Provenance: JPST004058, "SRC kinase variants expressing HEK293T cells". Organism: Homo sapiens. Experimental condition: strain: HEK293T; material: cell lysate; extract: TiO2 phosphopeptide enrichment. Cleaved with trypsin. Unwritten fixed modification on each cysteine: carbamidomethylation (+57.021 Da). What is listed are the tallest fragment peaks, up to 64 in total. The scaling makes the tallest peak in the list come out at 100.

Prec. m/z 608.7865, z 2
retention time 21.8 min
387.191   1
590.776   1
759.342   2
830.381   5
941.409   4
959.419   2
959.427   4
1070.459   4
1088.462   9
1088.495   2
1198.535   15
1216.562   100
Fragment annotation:
- b3, 387.191
- y5, 759.342
- y6, 830.381
- y7-H2O, 941.409
- y7, 959.427
- y8-H2O, 1070.459
- y8, 1088.462
- parent, 1216.562
Peptide call: KEEAY(+79.97)ELVR (prob. 0.99)
Precursor error: +3.9 ppm; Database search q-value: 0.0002; Neutral mass: 1215.558 Da; Residues the ladder does not order: Y5-R9